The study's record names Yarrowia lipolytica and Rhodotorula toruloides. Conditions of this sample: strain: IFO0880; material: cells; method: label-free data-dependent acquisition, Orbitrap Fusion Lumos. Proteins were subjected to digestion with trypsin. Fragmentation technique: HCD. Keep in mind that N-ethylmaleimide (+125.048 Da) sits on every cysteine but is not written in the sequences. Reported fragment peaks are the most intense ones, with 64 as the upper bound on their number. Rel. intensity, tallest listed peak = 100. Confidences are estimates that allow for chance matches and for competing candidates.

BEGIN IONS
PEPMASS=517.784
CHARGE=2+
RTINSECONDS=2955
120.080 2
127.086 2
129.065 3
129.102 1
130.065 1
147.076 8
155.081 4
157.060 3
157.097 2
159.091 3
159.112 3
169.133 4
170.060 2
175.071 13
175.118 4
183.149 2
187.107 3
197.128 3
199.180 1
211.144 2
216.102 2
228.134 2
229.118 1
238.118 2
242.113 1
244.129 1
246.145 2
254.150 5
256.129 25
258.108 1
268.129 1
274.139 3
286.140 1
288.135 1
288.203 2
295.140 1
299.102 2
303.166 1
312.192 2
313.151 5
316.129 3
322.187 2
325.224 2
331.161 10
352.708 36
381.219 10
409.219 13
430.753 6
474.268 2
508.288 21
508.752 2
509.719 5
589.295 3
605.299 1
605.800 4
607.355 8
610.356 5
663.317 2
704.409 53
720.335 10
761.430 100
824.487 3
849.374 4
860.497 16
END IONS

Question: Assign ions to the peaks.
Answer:
y1 +R 175.118
y2 +F 322.187
y3 +S 409.219
y4 +V 508.288
y5 +V 607.355
y6 +P 704.409
y6 2+ 352.708
y7 +G 761.430
y7 2+ 381.219
y8 +V 860.497
y8 2+ 430.753
y9 2+ +S 474.268
b2 +SS 175.071
b3 +V 274.139
b4 +G 331.161
b2-H2O 157.060
b3-H2O 256.129
b4-H2O 313.151
a2 147.076
a3 246.145
a4 303.166
int. GP-CO 127.086
int. VG-CO 129.102
int. GP 155.081
int. VG 157.097
int. SV-CO 159.112
int. PV-CO 169.133
int. SV 187.107
int. PV 197.128
int. SVG 244.129
int. VGP 254.150
imm. F 120.080

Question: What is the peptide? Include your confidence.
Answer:
- SSVGPVVSFR - 0.99

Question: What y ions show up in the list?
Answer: y1, y2, y3, y4, y5, y6, y7, y8 and y9.